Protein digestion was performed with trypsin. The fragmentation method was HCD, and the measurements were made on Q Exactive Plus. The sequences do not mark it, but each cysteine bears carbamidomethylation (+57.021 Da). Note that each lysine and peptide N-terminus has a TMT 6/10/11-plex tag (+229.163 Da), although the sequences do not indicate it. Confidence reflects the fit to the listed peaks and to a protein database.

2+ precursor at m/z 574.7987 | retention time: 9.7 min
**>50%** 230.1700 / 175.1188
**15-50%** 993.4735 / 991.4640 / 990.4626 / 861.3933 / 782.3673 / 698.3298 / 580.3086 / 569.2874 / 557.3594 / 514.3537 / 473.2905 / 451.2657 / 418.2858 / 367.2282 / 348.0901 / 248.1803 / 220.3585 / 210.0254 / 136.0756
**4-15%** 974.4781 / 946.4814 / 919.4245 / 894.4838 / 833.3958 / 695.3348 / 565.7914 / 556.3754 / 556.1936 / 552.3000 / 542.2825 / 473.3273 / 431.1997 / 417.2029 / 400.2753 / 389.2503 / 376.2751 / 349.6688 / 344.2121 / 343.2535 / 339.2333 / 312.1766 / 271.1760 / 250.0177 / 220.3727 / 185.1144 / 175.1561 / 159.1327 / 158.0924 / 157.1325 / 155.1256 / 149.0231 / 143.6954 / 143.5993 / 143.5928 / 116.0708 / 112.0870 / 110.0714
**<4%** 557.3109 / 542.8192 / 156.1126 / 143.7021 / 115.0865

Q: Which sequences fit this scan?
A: HSDEYLR
Match probability: 99%
Alternatives: none found

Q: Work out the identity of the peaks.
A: y1 at 175.12, intact tag at 230.17, b3 at 569.29, y4 at 580.31, b5 at 861.39, b4 at 698.33, imm(Y) at 136.08, b1 at 367.23, y3 at 451.27, y6 at 782.37, b4^2 at 349.67, precursor-18^2 at 565.79, y1-17 at 158.09, y2-17 at 271.18, b6 at 974.48, a1 at 339.23, imm(R-17) at 112.09, b5^2 at 431.20, imm(H) at 110.07, a5 at 833.40, y5 at 695.33, a6 at 946.48

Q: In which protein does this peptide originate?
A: Asparagine--tRNA ligase (asnS, A0A6P1ZBL7), residues 111 to 117.

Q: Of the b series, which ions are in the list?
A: b1, b3, b4, b5 and b6.

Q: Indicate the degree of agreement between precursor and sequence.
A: From the calculated m/z, 574.7985, an error of +0.3 ppm follows.